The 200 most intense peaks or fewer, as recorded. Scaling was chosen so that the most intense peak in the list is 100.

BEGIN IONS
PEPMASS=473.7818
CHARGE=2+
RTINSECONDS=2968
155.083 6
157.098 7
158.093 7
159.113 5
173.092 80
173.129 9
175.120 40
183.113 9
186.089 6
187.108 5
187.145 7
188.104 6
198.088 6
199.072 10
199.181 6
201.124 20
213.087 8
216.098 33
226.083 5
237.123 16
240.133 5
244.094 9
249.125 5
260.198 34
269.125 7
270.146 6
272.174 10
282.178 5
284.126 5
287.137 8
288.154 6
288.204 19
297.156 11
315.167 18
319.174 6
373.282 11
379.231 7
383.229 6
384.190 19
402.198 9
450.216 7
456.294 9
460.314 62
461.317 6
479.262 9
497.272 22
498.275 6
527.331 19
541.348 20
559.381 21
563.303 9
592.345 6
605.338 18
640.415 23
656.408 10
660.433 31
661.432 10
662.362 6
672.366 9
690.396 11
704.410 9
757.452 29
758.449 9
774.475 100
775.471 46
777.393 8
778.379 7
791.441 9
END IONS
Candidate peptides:
  TANTVSLIK (high)
Modified residues: none
Formula: C41H75N11O14
Monoisotopic mass: 945.5495 Da
Error: -0.5 ppm
Matched intensity: 61%
Cleavages seen: 6 of 8
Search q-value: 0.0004
From protein: VTC domain-containing protein (THAPSDRAFT_43150, B8CGM0)
Precursor neutral mass: 945.549 Da
Order not fixed by the main ion series: T1-A2, I8-K9
Identified fragments:
mz,ion
260.20,y2
373.28,y3
460.31,y4
559.38,y5
660.43,y6
774.48,y7
173.09,b2
287.14,b3
757.45,y7-NH3
379.23,y7-NH3++
155.08,b2-H2O
269.13,b3-H2O
158.09,int AN-CO
159.11,int VS-CO
173.13,int TV-CO
183.11,int TV-H2O
186.09,int AN
187.11,int VS
188.10,int NT-CO
198.09,int NT-H2O
201.12,int TV
216.10,int NT
270.15,int TVS-H2O
288.15,int TVS
297.16,int NTV-H2O
315.17,int NTV
402.20,int NTVS
461.32,y4 M+1
661.43,y6 M+1
758.45,y7-NH3 M+1
775.47,y7 M+1

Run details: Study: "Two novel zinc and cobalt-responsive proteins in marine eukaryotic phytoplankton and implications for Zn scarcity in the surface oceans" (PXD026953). Log-phase biomass pooled from duplicate cultures; SDS/HEPES lysis, DTT/iodoacetamide, magnetic bead (SP3-like) cleanup, overnight trypsin digestion; reverse-phase LC-MS/MS on a Q Exactive, technical triplicate injections, spectral counting. Conditions of this sample: organism: Thalassiosira pseudonana; strain: CCMP1335; material: whole cells; treatment: cobalt added (no zinc); time: log phase; medium: EDTA-buffered trace metal seawater medium. The proteins underwent trypsin digestion. These spectra were measured on Q Exactive.